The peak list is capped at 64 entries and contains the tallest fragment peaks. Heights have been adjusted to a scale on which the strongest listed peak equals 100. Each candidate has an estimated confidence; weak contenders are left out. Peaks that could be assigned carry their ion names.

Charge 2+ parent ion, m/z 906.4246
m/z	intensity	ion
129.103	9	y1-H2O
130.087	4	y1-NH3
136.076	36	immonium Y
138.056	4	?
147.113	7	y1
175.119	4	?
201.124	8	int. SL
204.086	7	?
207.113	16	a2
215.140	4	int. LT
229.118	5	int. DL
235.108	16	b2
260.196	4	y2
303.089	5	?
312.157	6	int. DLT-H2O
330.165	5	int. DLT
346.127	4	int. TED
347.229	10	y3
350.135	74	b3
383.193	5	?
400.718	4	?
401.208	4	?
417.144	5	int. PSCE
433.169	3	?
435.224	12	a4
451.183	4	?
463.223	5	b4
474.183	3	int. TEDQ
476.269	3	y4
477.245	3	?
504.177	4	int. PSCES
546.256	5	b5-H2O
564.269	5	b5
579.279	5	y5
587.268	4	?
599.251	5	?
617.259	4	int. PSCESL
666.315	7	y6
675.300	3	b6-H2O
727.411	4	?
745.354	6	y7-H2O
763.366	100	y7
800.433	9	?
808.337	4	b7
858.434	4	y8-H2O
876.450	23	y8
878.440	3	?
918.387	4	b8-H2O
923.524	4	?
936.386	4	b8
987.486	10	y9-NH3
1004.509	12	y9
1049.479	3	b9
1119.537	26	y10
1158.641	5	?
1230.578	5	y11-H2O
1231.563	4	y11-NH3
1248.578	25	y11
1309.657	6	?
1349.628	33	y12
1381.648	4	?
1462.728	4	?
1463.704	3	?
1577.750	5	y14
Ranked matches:
  YADLTEDQLPSCESLK | 99%
Modifications: none
Formula: C77H122N18O30S
Theoretical neutral mass: 1810.8295 Da
Precursor error: +2.8 ppm
Intensity explained: 85%
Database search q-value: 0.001
Protein's organism: Homo sapiens
Precursor neutral mass: 1810.835 Da
Residues the ladder does not order: Y1-A2

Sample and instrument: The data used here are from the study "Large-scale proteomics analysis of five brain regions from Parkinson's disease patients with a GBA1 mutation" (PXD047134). The sample was obtained from Homo sapiens. Conditions of this sample: material: brain tissue; clinical group: idiopathic Parkinson's disease. enzyme=trypsin. Run on Q Exactive HF, fragmented with HCD.